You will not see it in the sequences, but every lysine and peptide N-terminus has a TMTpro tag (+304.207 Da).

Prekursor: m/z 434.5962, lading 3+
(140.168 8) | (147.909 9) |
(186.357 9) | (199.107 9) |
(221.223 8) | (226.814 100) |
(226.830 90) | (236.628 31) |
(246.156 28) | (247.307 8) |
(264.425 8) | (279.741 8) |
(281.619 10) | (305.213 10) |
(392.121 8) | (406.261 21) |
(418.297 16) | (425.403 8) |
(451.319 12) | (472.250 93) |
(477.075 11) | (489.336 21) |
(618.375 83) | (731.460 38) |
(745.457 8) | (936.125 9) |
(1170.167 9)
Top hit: LAELVPEAR
Est. probability: 99%
Other contenders: n/a
PTMs: only the fixed ones | Elemental formula: C52[13C]7H101N13[15N]2O17 | Mass error: -0.6 ppm | Precursor neutral mass: 1300.767 Da | Order taken from the database: P6-E7, A8-R9
Fragment matches: 236.628 y4++, 246.156 y2, 305.213 cleaved tag, 418.297 b1, 472.250 y4, 489.336 b2, 618.375 b3, 731.460 b4

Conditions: The sample was digested using trypsin. The data come from Orbitrap Fusion Lumos.